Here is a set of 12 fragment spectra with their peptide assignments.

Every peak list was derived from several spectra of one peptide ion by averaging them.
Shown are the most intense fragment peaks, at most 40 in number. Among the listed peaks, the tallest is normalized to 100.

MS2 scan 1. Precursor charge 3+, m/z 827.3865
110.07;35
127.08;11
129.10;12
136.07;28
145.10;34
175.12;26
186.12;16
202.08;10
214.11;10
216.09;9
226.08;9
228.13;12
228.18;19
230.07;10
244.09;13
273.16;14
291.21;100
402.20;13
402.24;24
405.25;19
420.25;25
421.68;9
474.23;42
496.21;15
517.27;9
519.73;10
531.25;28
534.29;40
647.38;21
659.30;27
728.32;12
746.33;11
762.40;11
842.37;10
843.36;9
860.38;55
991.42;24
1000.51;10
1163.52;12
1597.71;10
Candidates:
1. (itraq4)-QEEQSNMINVGNDDDINEK(itraq4)	99%
Elemental formula: C94[13C]6H162N28[15N]2O41S | Theoretical neutral mass: 2479.1376 Da | Share of listed intensity explained: 70%
Labelled peaks: intact tag 145.10, NV-28 internal 186.12, SN internal 202.08, NV internal 214.11, QS internal 216.09, NE-18 internal 226.08, IN internal 228.13, ND internal 230.07, NE internal 244.09, b1 273.16, y1 291.21, b2 402.20, y2-18 402.24, y2 420.25, y3-17 517.27, b3 531.25, y3 534.29, y4 647.38, b4 659.30, b5-18 728.32, b5 746.33, y5 762.40, b6-18 842.37, b6-17 843.36, b6 860.38, b7 991.42, y9 1163.52

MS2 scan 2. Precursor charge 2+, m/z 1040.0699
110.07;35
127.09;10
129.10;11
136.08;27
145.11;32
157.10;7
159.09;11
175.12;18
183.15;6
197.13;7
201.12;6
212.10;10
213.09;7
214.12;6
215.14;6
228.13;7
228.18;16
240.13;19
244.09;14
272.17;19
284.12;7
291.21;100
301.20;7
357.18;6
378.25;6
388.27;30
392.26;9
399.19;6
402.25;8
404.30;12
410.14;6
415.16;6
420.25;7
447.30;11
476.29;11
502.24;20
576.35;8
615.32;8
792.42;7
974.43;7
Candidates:
1. (itraq4)-NNEIINVDLSSFIGQK(itraq4)	90%
Elemental formula: C86[13C]6H151N23[15N]2O29 | Theoretical neutral mass: 2078.1252 Da | Share of listed intensity explained: 33%
Labelled peaks: intact tag 145.11, y1 291.21, NEI internal 357.18, y2-17 402.25, y3 476.29, b3 502.24, b4 615.32

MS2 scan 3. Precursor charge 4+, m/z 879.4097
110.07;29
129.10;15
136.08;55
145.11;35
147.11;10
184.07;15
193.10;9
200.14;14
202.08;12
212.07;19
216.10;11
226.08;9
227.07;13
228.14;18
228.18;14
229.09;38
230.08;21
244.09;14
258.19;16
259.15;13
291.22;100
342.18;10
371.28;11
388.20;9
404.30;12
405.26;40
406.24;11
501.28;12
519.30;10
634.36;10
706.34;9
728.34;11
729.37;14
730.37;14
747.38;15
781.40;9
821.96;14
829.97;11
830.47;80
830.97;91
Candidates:
1. (itraq4)-NEINNLDSFQIGHDNNNNNDNNINNNNK(itraq4)	90%
Elemental formula: C136[13C]6H220N48[15N]2O55 | Theoretical neutral mass: 3513.6097 Da | Share of listed intensity explained: 33% | Source protein: Putative histone-lysine N-methyltransferase 1 (SET1, C6KTD2) | Organism: Plasmodium falciparum
Labelled peaks: Imm-H 110.07, intact tag 145.11, b1 259.15, y1 291.22, INN internal 342.18, b2 388.20, y2 405.26, b3 501.28, y3 519.30, b5 729.37, y5-17 730.37

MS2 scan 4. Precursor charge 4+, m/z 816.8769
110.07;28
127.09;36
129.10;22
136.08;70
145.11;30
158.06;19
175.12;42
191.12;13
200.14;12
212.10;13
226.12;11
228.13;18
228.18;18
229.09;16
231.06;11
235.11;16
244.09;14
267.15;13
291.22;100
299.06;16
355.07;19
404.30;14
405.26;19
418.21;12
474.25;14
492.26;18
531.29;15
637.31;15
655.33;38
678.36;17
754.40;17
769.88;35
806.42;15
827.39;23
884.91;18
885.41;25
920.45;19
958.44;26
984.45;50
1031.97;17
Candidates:
1. (itraq4)-M(ox)VTYVDDFAFFDDC(cam)GK(itraq4)NEQFLNER	99%
Elemental formula: C139[13C]6H210N34[15N]2O46S2 | Theoretical neutral mass: 3263.4783 Da | Share of listed intensity explained: 61%
Labelled peaks: Imm-Y 136.08, intact tag 145.11, y1 175.12, LN-28 internal 200.14, LN internal 228.13, DD internal 231.06, NE internal 244.09, y3 418.21, b3-18 474.25, b3 492.26, y4 531.29, b4-18 637.31, b4 655.33, y5 678.36, b5 754.40, y11^2 769.88, y6 806.42, y12^2 827.39, y13^2 884.91, y13^2 13C 885.41, b7-64 920.45, y14^2 958.44, b7 984.45, y15^2 1031.97

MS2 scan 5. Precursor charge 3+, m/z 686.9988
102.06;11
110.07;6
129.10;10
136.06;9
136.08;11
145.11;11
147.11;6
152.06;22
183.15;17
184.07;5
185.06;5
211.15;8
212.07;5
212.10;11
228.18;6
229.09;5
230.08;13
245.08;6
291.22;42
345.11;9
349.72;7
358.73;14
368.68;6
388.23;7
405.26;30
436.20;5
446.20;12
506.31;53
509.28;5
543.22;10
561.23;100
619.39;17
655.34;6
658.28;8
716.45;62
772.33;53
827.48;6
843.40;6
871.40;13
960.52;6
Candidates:
1. (itraq4)-NGEDPNVNDDEPLTNK(itraq4)	90%
Elemental formula: C79[13C]6H135N23[15N]2O34 | Theoretical neutral mass: 2057.9745 Da | Share of listed intensity explained: 44%
Labelled peaks: Imm-E 102.06, intact tag 145.11, y1 291.22, NDD internal 345.11, y5-18^2 349.72, y5^2 358.73, y2-17 388.23, y2 405.26, y3 506.31, b4-17 543.22, y4 619.39, y5 716.45, y6-18 827.48, y7 960.52

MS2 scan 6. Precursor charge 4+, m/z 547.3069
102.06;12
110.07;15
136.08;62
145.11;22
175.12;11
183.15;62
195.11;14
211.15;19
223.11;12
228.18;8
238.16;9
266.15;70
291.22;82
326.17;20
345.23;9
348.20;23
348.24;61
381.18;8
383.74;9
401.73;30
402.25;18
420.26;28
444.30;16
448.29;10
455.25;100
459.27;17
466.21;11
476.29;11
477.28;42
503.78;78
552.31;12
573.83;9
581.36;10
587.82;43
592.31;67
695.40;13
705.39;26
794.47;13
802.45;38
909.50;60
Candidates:
1. (itraq4)-SIVHNVDPPAPLPLDEGK(itraq4)	99%
Elemental formula: C93[13C]6H160N24[15N]2O29 | Theoretical neutral mass: 2185.1987 Da | Share of listed intensity explained: 85%
Labelled peaks: Imm-E 102.06, Imm-H 110.07, intact tag 145.11, PL-28 internal 183.15, PP internal 195.11, PL internal 211.15, PPA internal 266.15, y1 291.22, PLD internal 326.17, b2 345.23, b5^2 348.20, y2 348.24, DPPA internal 381.18, y6^2 401.73, b3 444.30, b7^2 455.25, y3-18 459.27, HNVD internal 466.21, PPAPL internal 476.29, y3 477.28, b8^2 503.78, b9^2 552.31, b4 581.36, b10^2 587.82, y4 592.31, b5 695.40, y5 705.39, b6 794.47, y6 802.45, b7 909.50

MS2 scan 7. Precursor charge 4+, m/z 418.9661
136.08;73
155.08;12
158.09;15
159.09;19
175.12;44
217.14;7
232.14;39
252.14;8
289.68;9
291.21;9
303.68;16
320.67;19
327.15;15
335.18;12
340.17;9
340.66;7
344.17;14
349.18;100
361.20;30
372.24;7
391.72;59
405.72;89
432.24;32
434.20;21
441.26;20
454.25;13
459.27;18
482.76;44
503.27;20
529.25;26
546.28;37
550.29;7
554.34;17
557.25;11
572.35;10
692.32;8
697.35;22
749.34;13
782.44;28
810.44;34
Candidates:
1. (itraq4)-SRDHGLPGYNAWR	99%
Elemental formula: C71[13C]3H109N24[15N]O20 | Theoretical neutral mass: 1671.8352 Da | Share of listed intensity explained: 76%
Labelled peaks: Imm-Y 136.08, PG internal 155.08, y1-17 158.09, Imm-W 159.09, y1 175.12, b1 232.14, b3^2 252.14, b4^2 320.67, b5-18^2 340.17, b5-17^2 340.66, y2-17 344.17, b5^2 349.18, y2 361.20, b6^2 405.72, y3 432.24, b7^2 454.25, b8^2 482.76, b3 503.27, y4-17 529.25, y4 546.28, y5-17 692.32, b5 697.35, y6-17 749.34, a6 782.44, b6 810.44

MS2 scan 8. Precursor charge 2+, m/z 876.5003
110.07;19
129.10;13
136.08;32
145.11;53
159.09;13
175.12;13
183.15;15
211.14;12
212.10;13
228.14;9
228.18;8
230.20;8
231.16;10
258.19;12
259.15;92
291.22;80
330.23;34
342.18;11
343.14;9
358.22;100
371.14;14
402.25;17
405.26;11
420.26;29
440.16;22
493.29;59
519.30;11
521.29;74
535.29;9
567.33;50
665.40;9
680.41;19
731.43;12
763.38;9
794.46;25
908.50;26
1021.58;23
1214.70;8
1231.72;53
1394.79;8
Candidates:
1. (itraq4)-NVYPILNNLFEK(itraq4)	99%
Elemental formula: C77[13C]6H130N18[15N]2O21 | Theoretical neutral mass: 1750.9861 Da | Share of listed intensity explained: 82%
Labelled peaks: Imm-Y 136.08, intact tag 145.11, PI-28 internal 183.15, PI internal 211.14, LN internal 228.14, a1 231.16, b1 259.15, y1 291.22, a2 330.23, LNN internal 342.18, b2 358.22, y2-18 402.25, y2 420.26, a3 493.29, b3 521.29, y3 567.33, PILNNL internal 665.40, y4 680.41, b5 731.43, y5 794.46, y6 908.50, y7 1021.58, y9-17 1214.70, y9 1231.72, y10 1394.79

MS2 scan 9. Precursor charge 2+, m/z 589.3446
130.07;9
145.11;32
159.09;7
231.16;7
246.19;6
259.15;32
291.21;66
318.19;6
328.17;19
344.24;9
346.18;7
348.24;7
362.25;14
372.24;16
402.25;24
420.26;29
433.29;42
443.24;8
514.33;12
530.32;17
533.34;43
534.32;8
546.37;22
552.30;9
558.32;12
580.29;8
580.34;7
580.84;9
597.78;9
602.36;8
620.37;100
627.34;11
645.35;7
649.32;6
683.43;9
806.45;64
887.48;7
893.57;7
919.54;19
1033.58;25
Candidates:
1. (itraq4)-NIWSLEK(itraq4)	99%
Elemental formula: C49[13C]6H88N12[15N]2O14 | Theoretical neutral mass: 1176.6746 Da | Share of listed intensity explained: 69%
Labelled peaks: intact tag 145.11, Imm-W 159.09, a1 231.16, b1 259.15, y1 291.21, a2 344.24, b2 372.24, y2-18 402.25, y2 420.26, a3 530.32, y3 533.34, b3 558.32, precursor-18^2 580.34, precursor-17^2 580.84, y4-18 602.36, y4 620.37, b4-18 627.34, b4 645.35, y5 806.45, b6 887.48, y6 919.54

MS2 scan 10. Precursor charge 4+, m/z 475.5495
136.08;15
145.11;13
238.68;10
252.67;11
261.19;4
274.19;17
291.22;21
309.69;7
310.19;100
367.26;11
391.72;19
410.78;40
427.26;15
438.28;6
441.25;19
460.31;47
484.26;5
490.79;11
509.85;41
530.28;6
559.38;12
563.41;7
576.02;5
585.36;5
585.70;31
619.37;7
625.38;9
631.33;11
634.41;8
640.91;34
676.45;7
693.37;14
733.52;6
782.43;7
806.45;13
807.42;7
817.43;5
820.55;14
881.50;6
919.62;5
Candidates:
1. (itraq4)-SK(itraq4)DYVVVSGLK(itraq4)K(itraq4)	99%
Elemental formula: C76[13C]12H151N19[15N]4O22 | Theoretical neutral mass: 1898.1688 Da | Share of listed intensity explained: 71%
Labelled peaks: Imm-Y 136.08, intact tag 145.11, b2^2 252.67, y1 291.22, b3^2 310.19, y4^2 367.26, b4^2 391.72, y5^2 410.78, b5^2 441.25, y6^2 460.31, b6^2 490.79, y7^2 509.85, y8^2 559.38, y2 563.41, b3 619.37, y9^2 640.91, y4 733.52, b4 782.43, y5 820.55, b5 881.50, y6 919.62

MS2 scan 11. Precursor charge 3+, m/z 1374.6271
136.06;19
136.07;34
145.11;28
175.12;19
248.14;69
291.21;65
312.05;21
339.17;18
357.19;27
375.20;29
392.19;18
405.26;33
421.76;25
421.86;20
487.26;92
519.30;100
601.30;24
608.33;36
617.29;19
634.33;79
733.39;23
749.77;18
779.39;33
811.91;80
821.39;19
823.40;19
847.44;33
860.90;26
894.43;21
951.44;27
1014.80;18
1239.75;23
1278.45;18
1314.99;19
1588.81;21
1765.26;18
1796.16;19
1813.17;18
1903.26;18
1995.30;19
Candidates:
1. (itraq4)-NIDNNK(itraq4)IDNNNDDNYNVDNYNVDNYNVDNNK(itraq4)	90%
Elemental formula: C162[13C]9H257N50[15N]3O66 | Theoretical neutral mass: 4120.8596 Da | Share of listed intensity explained: 51%
Labelled peaks: Imm-Y 136.07, intact tag 145.11, y1 291.21, y2 405.26, b3 487.26, y3 519.30, b4 601.30, b8^2 608.33, y4-17 617.29, y4 634.33, y5 733.39, b11^2 779.39, y6 847.44, b13^2 894.43, b14^2 951.44

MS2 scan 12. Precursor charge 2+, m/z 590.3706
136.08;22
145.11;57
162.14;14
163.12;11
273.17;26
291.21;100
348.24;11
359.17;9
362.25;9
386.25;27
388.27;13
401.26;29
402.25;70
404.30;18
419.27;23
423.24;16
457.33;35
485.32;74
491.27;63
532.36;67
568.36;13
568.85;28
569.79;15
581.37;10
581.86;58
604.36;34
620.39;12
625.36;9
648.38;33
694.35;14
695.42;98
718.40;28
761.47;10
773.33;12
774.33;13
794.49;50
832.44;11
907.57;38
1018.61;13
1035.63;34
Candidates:
1. (itraq4)-QLVYIQK(itraq4)	99%
Elemental formula: C50[13C]6H94N12[15N]2O13 | Theoretical neutral mass: 1178.7267 Da | Share of listed intensity explained: 68%
Labelled peaks: Imm-Y 136.08, intact tag 145.11, b1 273.17, y1 291.21, b2 386.25, y2-18 401.26, y2-17 402.25, y2 419.27, a3 457.33, b3 485.32, y3 532.36, precursor-18^2 581.37, precursor-17^2 581.86, a4 620.39, b4 648.38, y4 695.42, b5 761.47, y5 794.49, y6 907.57

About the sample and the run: Species sampled: Plasmodium falciparum. Fragmentation type: HCD.